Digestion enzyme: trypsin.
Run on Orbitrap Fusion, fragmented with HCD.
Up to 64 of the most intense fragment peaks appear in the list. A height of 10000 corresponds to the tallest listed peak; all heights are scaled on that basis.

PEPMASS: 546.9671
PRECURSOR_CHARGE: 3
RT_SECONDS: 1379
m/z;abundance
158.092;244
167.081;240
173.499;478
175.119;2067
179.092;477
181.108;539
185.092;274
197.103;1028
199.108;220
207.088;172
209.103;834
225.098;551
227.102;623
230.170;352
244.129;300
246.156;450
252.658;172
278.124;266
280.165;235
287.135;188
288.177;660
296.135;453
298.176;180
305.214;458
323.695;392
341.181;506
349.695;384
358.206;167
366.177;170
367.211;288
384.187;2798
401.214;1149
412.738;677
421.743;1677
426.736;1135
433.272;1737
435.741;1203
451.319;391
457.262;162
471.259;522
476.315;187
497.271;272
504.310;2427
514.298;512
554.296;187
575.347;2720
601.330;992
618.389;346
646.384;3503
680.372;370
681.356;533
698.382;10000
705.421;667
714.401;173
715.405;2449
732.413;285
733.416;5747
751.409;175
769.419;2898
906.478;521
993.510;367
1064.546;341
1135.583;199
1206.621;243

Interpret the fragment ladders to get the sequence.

The precursor m/z of 546.9671 at charge 3+ translates to a neutral mass of 1637.879 Da.

y series, C-terminal end first, starting from the mass of water plus a proton (19.018):
y1 175.119: +156.101 = R
y3 401.214: +226.095 = a gap that fits E + P (order open)
y4 514.298: +113.084 = L/I
y5 601.330: +87.032 = S
y6 698.382: +97.052 = P
y7 769.419: +71.037 = A
y8 906.478: +137.059 = H
y9 993.510: +87.032 = S
y10 1064.546: +71.036 = A
y11 1135.583: +71.037 = A
y12 1206.621: +71.038 = A
Remainder from the last y ion to MH+: 432.27 = Q with the terminal +304.21

Reading the b ions from the N-terminus, with a proton (1.007) as the start:
b1 433.272: +432.265 = Q with the terminal +304.21
b2 504.310: +71.038 = A
b3 575.347: +71.037 = A
b4 646.384: +71.037 = A
b5 733.416: +87.032 = S

That gives [+304.2071]-QAAASHAPSL<gap 226.095>R; these steps do not settle the rest. L stands for leucine or isoleucine, which have the same mass.

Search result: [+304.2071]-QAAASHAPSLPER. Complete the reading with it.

Gap 226.095 -> PE (226.095)
The whole peptide comes to 1637.881 Da, against 1637.879 measured.

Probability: 99%
Labelled peaks: 158.092 is y1-17; 167.081 is int PS-18; 175.119 is y1; 181.108 is int HA-28; 185.092 is int PS; 197.103 is int SH-28; 199.108 is int PE-28; 207.088 is int SH-18; 209.103 is int HA; 225.098 is int SH; 227.102 is int PE; 278.124 is int ASH-18; 280.165 is int PSL-18; 287.135 is y2-17; 296.135 is int ASH; 298.176 is int PSL; 305.214 is tag ion; 341.181 is y6-17(2+); 349.695 is y6(2+); 384.187 is y3-17; 401.214 is y3; 426.736 is b6-18(2+); 433.272 is b1; 435.741 is b6(2+); 471.259 is b7(2+); 476.315 is a2; 497.271 is y4-17; 504.310 is b2; 514.298 is y4; 554.296 is b9-18(2+); 575.347 is b3; 601.330 is y5; 618.389 is a4; 646.384 is b4; 680.372 is y6-18; 681.356 is y6-17; 698.382 is y6; 705.421 is a5; 715.405 is b5-18; 733.416 is b5; 751.409 is y7-18; 769.419 is y7; 906.478 is y8; 993.510 is y9; 1064.546 is y10; 1135.583 is y11; 1206.621 is y12